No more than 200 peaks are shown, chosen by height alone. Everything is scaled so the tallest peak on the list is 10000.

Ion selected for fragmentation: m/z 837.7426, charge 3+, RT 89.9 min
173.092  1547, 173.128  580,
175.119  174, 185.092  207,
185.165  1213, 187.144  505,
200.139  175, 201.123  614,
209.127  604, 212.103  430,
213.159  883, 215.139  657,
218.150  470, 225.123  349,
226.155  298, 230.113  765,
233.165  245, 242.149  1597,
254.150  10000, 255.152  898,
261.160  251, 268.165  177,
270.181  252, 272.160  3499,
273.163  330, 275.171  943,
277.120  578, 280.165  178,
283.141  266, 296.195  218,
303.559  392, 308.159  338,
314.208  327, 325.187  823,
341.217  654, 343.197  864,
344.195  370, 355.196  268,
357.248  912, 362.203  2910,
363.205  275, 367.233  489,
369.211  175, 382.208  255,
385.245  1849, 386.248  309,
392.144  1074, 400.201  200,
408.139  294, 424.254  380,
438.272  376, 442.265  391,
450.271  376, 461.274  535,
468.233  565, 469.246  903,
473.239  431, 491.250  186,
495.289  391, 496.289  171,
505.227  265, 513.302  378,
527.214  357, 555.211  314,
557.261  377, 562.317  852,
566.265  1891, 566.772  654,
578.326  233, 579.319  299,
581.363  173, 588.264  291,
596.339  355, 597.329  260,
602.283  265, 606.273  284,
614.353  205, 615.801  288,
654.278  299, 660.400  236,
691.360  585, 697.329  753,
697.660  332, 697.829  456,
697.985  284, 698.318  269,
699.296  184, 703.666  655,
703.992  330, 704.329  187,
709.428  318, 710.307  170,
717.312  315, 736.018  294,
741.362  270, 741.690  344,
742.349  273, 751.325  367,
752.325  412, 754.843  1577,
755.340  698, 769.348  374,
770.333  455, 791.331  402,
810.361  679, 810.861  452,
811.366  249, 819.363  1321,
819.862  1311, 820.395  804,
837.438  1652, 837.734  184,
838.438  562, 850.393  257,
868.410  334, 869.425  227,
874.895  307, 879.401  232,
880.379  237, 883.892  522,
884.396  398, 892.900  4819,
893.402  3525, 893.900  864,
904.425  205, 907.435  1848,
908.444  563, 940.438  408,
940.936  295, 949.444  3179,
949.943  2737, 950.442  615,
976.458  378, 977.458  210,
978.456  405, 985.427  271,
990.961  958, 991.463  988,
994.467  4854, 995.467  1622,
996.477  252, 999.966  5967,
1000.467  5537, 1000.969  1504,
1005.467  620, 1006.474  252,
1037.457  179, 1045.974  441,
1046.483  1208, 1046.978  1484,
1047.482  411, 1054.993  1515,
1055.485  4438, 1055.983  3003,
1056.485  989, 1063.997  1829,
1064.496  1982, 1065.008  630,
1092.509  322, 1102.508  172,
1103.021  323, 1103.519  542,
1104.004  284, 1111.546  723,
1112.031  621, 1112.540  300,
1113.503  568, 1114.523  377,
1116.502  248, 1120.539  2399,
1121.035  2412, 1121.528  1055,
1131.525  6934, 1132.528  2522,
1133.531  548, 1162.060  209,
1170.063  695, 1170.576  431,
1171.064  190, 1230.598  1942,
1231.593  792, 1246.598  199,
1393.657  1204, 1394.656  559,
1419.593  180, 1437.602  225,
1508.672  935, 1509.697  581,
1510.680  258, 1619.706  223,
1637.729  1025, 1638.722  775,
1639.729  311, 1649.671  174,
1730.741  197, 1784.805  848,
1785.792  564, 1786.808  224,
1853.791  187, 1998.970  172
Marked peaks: {"254.150": "b3-H2O", "1131.525": "y11", "999.966": "y18²⁺", "1000.467": "y18²⁺ iso1", "994.467": "y10", "892.900": "y16²⁺", "1055.485": "y19-NH3²⁺", "893.402": "y16²⁺ iso1", "272.160": "b3", "949.444": "y17²⁺", "1055.983": "y19-NH3²⁺ iso1", "362.203": "y4", "949.943": "y17²⁺ iso1", "1132.528": "y11 iso1", "1121.035": "y20²⁺ iso1", "1120.539": "y20²⁺", "1064.496": "y19²⁺ iso1", "1230.598": "y12", "566.265": "y11²⁺", "385.245": "b4", "907.435": "y9", "1063.997": "y19²⁺", "995.467": "y10 iso1", "242.149": "internal LQ", "754.843": "y14²⁺", "173.092": "b2", "1054.993": "y19-H2O²⁺", "1000.969": "y18²⁺ iso2", "819.363": "y15²⁺", "819.862": "y15²⁺ iso1", "185.165": "internal VL-CO", "1393.657": "y13", "392.144": "internal FED", "1121.528": "y20²⁺ iso2", "1637.729": "y15", "1056.485": "y19-NH3²⁺ iso2", "991.463": "y18-H2O²⁺ iso1", "990.961": "y18-H2O²⁺", "275.171": "y3", "1508.672": "y14", "357.248": "a4", "255.152": "b3-H2O iso1", "213.159": "internal VL", "343.197": "internal LQT", "893.900": "y16²⁺ iso2", "562.317": "y6", "1784.805": "y16", "325.187": "internal LQT-H2O", "820.395": "y8", "1231.593": "y12 iso1", "1638.722": "y15 iso1", "230.113": "internal QT", "697.329": "y13²⁺", "755.340": "y14²⁺ iso1", "1170.063": "y21²⁺", "810.361": "y15-H2O²⁺", "215.139": "internal TL", "341.217": "internal VLQ", "566.772": "y11²⁺ iso1", "1112.031": "y20-NH3²⁺", "950.442": "y17²⁺ iso2", "201.123": "y2-NH3", "691.360": "y7", "277.120": "internal FE", "1113.503": "y11-H2O", "908.444": "y9 iso1", "1394.656": "y13 iso1", "1133.531": "y11 iso2", "461.274": "y5", "883.892": "y16-H2O²⁺", "187.144": "internal TL-CO", "367.233": "b4-H2O", "218.150": "y2", "697.829": "y13²⁺ iso1", "810.861": "y15-H2O²⁺ iso1", "212.103": "internal QT-H2O", "940.438": "y17-H2O²⁺", "884.396": "y16-H2O²⁺ iso1", "442.265": "internal TVLQ", "495.289": "b5-H2O", "513.302": "b5", "976.458": "y10-H2O", "557.261": "y11-H2O²⁺", "344.195": "y4-H2O", "596.339": "b6-H2O", "273.163": "b3 iso1", "314.208": "internal TVL", "709.428": "b7-H2O", "555.211": "internal FEDY", "1639.729": "y15 iso2", "386.248": "b4 iso1", "1112.540": "y20-NH3²⁺ iso1", "940.936": "y17-H2O²⁺ iso1", "408.139": "internal EDY", "615.801": "y12²⁺", "363.205": "y4 iso1", "505.227": "internal LFED", "597.329": "b6-NH3", "996.477": "y10 iso2", "261.160": "internal LF", "811.366": "y15-H2O²⁺ iso2", "233.165": "internal LF-CO", "1619.706": "y15-H2O", "296.195": "internal TVL-H2O", "977.458": "y10-H2O iso1", "614.353": "b6", "491.250": "internal TLFE", "200.139": "y2-H2O", "496.289": "b5-H2O iso1"}
Suggested sequence: ATVLQTLFEDYVHSSEETVSGAK
Confidence: secure
Competing matches: none close
Formula: C110H171N27O40 | Bond coverage: 20 of 22 | Observed mass: 2510.206 Da | Order not fixed by the main ion series: A1-T2, A22-K23

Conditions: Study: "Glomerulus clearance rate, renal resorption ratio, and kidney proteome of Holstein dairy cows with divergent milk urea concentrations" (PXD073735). The sample was obtained from Bos taurus. The sample: strain: German Holstein; material: kidney cortex and medulla; medium: total mixed ration, 15% crude protein. Digestion was done with trypsin. Instrument used: Q Exactive HF.